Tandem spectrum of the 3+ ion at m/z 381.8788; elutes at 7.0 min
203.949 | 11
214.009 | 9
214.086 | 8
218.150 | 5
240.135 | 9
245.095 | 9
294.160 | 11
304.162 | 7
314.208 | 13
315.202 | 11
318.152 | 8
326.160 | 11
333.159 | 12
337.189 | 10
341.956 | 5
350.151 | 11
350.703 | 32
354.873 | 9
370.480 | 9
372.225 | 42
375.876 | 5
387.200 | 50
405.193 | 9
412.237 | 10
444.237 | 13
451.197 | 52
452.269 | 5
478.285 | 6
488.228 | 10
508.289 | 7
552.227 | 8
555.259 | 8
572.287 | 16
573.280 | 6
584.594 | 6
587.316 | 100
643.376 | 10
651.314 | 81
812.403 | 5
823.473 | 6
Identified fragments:
218.150  y2
315.202  y3
372.225  y4
643.376  y6
444.237  y8^2+
508.289  y9^2+
572.287  b5
387.200  y7-NH3^2+
823.473  y8-CH4SO
412.237  y8-CH4SO^2+
240.135  b2-NH3
337.189  b3-NH3
555.259  b5-NH3
812.403  b7-NH3
375.876  precursor-H2O^3+
Ranking:
* QKPM[Oxidation]AK[Lactyl]GPAK [0.75]
Neutral mass: 1142.615 Da

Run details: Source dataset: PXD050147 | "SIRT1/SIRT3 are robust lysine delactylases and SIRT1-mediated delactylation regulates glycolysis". Source organism: Homo sapiens. The sample: strain: HepG2; material: cells; health: hepatoblastoma; genotype: wild type; extract: lysine lactylation peptide enrichment (pan anti-Kla). The peptides come from proteins digested with trypsin. Tandem mass spectra were obtained on Q Exactive HF by means of HCD fragmentation.